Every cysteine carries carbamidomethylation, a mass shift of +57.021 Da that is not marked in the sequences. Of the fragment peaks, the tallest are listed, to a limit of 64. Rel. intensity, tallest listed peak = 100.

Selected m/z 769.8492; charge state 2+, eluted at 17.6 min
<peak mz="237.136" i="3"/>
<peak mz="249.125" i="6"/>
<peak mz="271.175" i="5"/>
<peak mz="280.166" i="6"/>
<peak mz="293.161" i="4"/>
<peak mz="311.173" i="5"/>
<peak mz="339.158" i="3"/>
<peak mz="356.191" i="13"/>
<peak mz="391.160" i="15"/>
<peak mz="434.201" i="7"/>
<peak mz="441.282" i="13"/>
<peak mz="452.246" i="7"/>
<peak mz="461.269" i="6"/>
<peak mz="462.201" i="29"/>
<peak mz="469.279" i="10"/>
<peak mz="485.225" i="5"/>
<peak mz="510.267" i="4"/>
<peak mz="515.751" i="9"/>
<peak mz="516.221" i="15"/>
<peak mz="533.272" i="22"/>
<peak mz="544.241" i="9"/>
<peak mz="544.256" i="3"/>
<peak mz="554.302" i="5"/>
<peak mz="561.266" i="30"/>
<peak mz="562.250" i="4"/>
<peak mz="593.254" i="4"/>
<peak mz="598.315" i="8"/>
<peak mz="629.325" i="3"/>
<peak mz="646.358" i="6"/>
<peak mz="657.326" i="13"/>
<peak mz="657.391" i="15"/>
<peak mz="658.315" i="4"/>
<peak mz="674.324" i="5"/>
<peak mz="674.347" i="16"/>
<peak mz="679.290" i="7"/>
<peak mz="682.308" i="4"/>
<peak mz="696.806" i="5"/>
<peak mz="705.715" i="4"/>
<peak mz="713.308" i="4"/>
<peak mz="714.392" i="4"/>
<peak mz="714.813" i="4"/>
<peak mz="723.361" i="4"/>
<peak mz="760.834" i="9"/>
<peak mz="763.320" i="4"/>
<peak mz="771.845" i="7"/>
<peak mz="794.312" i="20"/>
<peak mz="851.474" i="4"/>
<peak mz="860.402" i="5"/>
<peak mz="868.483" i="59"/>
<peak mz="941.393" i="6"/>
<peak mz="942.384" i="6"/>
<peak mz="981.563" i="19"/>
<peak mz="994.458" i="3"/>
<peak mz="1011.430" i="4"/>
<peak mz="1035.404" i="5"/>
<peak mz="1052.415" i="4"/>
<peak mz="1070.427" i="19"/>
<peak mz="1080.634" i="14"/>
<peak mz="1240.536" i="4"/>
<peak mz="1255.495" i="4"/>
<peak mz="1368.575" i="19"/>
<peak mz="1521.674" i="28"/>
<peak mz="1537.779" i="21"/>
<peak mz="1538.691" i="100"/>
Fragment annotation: 516.22 is y4 | 679.29 is y5 +Y | 794.31 is y6 +D | 941.39 is y7 +F | 1070.43 is y8 +E | 1240.54 is y10 +GI | 1368.58 is y11 +Q | 713.31 is y12++ +G | 356.19 is b4 | 469.28 is b5 +I | 598.32 is b6 +E | 860.40 is b8 +FD | 237.14 is y2-H2O | 1052.42 is y8-H2O | 452.25 is b5-NH3 | 271.18 is a3 | 441.28 is a5 | 760.83 is prec-H2O++ | 1538.69 is prec
Leading candidate: IGQGIEFDYTCVH 0.99
Modifications: only the fixed ones
Formula: C68H99N17O22S
Theoretical neutral mass: 1537.6871 Da
Precursor error: -2.1 ppm
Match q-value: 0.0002
Specificity: one end was not made by the enzyme
Stretches of unproven order: T10-H13

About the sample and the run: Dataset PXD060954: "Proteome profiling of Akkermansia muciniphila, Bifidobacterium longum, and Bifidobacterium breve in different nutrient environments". Organism: Akkermansia muciniphila ATCC BAA-835. Recorded for this sample: strain: ATCC BAA-835; treatment: monoculture; medium: BHI base medium; material: cell pellet; time: 24 h. The digesting enzyme was trypsin. Spectra from timsTOF Pro.